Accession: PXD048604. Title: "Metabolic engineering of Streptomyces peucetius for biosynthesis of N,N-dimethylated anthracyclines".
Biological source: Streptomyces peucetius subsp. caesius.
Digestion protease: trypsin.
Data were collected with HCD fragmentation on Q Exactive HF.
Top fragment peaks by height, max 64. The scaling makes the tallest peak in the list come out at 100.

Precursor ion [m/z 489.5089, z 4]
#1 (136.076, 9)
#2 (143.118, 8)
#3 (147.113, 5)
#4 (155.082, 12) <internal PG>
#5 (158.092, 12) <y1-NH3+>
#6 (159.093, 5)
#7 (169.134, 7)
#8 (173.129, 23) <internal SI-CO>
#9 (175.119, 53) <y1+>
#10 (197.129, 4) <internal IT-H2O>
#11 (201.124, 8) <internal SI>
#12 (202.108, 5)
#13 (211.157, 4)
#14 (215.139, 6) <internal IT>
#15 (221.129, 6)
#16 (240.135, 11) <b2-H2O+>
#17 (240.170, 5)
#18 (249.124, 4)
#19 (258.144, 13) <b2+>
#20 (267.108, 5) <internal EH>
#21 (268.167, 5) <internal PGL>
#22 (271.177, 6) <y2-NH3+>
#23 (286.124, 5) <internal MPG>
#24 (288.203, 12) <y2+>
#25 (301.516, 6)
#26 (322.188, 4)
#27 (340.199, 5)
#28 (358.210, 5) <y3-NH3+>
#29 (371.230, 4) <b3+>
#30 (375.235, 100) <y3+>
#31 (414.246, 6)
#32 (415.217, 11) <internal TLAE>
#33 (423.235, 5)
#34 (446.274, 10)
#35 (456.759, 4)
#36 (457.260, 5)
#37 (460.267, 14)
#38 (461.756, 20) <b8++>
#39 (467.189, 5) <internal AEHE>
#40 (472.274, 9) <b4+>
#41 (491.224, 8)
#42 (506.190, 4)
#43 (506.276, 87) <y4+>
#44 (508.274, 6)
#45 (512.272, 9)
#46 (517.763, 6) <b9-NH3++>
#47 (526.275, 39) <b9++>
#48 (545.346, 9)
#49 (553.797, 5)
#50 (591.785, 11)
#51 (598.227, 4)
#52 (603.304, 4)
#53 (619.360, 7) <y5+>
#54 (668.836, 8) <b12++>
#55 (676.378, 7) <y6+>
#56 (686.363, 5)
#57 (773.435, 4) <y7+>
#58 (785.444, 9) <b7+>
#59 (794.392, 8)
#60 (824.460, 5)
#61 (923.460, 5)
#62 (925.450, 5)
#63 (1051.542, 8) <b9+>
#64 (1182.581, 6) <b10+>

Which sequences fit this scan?
KEITLAEHEMPGLMSIR
Assignment confidence: very high